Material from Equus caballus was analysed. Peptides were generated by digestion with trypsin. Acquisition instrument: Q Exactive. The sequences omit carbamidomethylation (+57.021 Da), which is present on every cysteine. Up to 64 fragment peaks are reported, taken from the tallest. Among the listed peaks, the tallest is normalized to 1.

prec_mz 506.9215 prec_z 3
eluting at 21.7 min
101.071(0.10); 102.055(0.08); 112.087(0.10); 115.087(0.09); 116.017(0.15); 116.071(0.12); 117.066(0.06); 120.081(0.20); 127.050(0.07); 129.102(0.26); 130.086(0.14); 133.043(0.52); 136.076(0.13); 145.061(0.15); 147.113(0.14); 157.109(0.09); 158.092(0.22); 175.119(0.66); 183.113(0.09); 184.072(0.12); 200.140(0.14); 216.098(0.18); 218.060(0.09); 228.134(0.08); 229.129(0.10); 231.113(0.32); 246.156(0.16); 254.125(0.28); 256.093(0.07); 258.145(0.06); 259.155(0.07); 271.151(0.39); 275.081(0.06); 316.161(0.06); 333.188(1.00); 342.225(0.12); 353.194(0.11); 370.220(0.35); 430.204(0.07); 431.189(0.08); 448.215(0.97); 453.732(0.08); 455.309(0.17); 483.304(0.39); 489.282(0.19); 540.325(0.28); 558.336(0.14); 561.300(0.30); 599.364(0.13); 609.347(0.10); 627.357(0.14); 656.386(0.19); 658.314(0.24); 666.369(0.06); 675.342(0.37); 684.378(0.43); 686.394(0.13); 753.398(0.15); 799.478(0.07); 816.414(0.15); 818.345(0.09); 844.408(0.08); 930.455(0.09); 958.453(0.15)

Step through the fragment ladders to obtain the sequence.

Precursor neutral mass is 1517.743 Da (m/z 506.9215, charge state 3+).

y series, read from the C-terminus, starting from water plus a proton (19.018):
y1 175.119: +156.101 = R
y2 246.156: +71.037 = A
y3 333.188: +87.032 = S
y4 448.215: +115.027 = D
y5 561.300: +113.085 = L/I
y6 675.342: +114.042 = N
Subtract the last y ion from the whole peptide (MH+): 843.41 = an unread stretch

From the N-terminus, the b series, with one proton (1.007) as its origin:
b2 271.151: +270.144 = a gap that fits N + R (order open)
b3 370.220: +99.069 = V
b4 483.304: +113.084 = L/I
b5 540.325: +57.021 = G
b6 627.357: +87.032 = S
b7 684.378: +57.021 = G
b8 844.408: +160.030 = C(+57.02)
b9 958.453: +114.045 = N

Partial sequence: (270.144 Da)VLGSGCNLDSAR. L stands for leucine or isoleucine, which have the same mass.

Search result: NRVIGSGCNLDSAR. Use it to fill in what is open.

NR accounts for the 270.144 gap (calc. 270.144).
Whole peptide: calculated 1517.737 Da, measured 1517.743.

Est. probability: 99%
Identified fragments: 175.119 y1, 246.156 y2, 333.188 y3, 448.215 y4, 561.300 y5, 675.342 y6, 271.151 b2, 370.220 b3, 483.304 b4, 540.325 b5, 627.357 b6, 684.378 b7, 844.408 b8, 958.453 b9, 157.109 y1-H2O, 158.092 y1-NH3, 229.129 y2-NH3, 316.161 y3-NH3, 430.204 y4-H2O, 431.189 y4-NH3, 216.098 y4-NH3^2, 658.314 y6-NH3, 818.345 y7-NH3, 254.125 b2-NH3, 353.194 b3-NH3, 609.347 b6-H2O, 666.369 b7-H2O, 342.225 a3, 455.309 a4, 599.364 a6, 656.386 a7, 816.414 a8, 930.455 a9, 117.066 int. GS-CO, 127.050 int. GS-H2O, 145.061 int. GS, 200.140 int. NL-CO, 218.060 int. GC, 228.134 int. NL, 258.145 int. IGS, 275.081 int. CN, 112.087 imm R-NH3, 133.043 imm C(cam)